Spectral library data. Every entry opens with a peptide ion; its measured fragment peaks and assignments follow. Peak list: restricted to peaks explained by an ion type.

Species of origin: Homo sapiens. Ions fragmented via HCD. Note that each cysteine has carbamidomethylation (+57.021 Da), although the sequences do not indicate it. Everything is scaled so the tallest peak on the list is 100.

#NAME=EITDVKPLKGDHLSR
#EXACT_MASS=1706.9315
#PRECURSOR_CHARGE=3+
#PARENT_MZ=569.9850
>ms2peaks
1. 102.056; 18 a1
2. 110.072; 40 immonium H
3. 175.120; 32 y1
4. 215.140; 100 a2
5. 217.082; 15 int(TD)
6. 228.171; 12 int(VK)
7. 243.134; 13 b2
8. 256.651; 6 y4^2
9. 316.151; 6 int(TDV)
10. 326.172; 6 b3-H2O
11. 338.182; 9 int(HLS)
12. 339.240; 10 int(KPL)
13. 342.676; 6 y6^2
14. 375.234; 6 y3
15. 489.276; 22 y13^3
16. 511.792; 57 y9^2
17. 563.982; 34 precursor-H2O^3
18. 564.315; 40 precursor-NH3^3
19. 575.839; 26 y10^2
20. 625.371; 17 y11^2
21. 682.887; 14 y12^2
22. 684.344; 34 y6
23. 724.410; 25 y13-H2O^2
24. 733.411; 58 y13^2
25. 812.440; 13 y7
26. 1022.578; 56 y9
END
Assignment confidence: confident

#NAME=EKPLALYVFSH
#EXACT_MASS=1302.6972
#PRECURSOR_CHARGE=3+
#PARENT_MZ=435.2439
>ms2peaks
1. 110.073; 35 immonium H
2. 120.082; 9 immonium F
3. 136.077; 81 immonium Y
4. 156.078; 100 y1
5. 183.151; 10 int(PL-CO)
6. 211.146; 19 int(PL)
7. 225.100; 31 y2-H2O
8. 240.136; 7 b2-H2O
9. 243.110; 57 y2
10. 245.127; 4 y4^2
11. 258.148; 19 b2
12. 282.184; 33 int(PLA)
13. 390.180; 45 y3
14. 395.269; 9 int(PLAL)
15. 489.251; 35 y4
16. 521.313; 21 b5-H2O
17. 539.325; 5 b5
18. 634.398; 7 b6-H2O
19. 652.312; 10 y5
20. 652.412; 6 b6
END
Assignment confidence: confident